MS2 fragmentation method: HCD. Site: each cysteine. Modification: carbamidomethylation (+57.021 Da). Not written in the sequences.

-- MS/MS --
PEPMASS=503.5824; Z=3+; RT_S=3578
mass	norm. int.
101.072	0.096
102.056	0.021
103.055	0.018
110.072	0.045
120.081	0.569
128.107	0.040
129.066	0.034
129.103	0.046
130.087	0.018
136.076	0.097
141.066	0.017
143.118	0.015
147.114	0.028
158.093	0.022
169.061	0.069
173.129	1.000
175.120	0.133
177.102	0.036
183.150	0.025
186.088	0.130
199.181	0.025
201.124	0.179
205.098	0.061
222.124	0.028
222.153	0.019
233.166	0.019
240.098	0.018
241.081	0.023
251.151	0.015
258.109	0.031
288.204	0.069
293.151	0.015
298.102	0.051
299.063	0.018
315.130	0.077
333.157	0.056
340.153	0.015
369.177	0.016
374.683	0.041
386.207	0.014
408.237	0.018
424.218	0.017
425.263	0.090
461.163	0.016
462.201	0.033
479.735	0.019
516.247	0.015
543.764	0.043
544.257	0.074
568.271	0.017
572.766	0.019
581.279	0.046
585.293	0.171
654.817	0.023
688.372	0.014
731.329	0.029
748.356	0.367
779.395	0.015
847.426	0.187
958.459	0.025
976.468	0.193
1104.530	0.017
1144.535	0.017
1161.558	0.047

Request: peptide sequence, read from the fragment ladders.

Neutral mass 1507.725 Da (precursor m/z 503.5824, 3+).

From a start of water plus a proton (19.018), the y ions read from the C-terminal end:
y1 175.120: +156.102 = R
y2 288.204: +113.084 = L/I
y3 425.263: +137.059 = H
y4 585.293: +160.030 = C(+57.02)
y5 748.356: +163.063 = Y
y6 847.426: +99.070 = V
y7 976.468: +129.042 = E
y8 1104.530: +128.062 = Q
y9 1161.558: +57.028 = G
From the last y ion up to MH+: 347.17 = a stretch that the mass alone does not identify

Reading, N- to C-terminus: <347.17>GQEVYCHLR (unresolved stretches are given as masses). Any L could be I.

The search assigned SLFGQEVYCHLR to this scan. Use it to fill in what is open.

Gap 347.17 -> SLF (347.185)
Peptide mass: 1507.724 Da (calculated).

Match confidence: 99%
Fragment assignments: Q immonium at 101.072 | E immonium at 102.056 | H immonium at 110.072 | F immonium at 120.081 | Y immonium at 136.076 | y1-NH3 at 158.093 | a2 at 173.129 | y1 at 175.120 | internal FG-CO at 177.102 | internal GQ at 186.088 | b2 at 201.124 | internal FG at 205.098 | internal QE-H2O at 240.098 | internal HL at 251.151 | internal QE at 258.109 | y2 at 288.204 | y4++ at 293.151 | internal GQE at 315.130 | internal FGQ at 333.157 | y5++ at 374.683 | y3-NH3 at 408.237 | y6++ at 424.218 | y3 at 425.263 | internal YCH at 461.163 | internal FGQE at 462.201 | y7-H2O++ at 479.735 | b5-NH3 at 516.247 | y8-H2O++ at 543.764 | y8-NH3++ at 544.257 | y4-NH3 at 568.271 | y9-NH3++ at 572.766 | y9++ at 581.279 | y4 at 585.293 | y10++ at 654.817 | y5-NH3 at 731.329 | y5 at 748.356 | y6 at 847.426 | y7-H2O at 958.459 | y7 at 976.468 | y8 at 1104.530 | y9 at 1161.558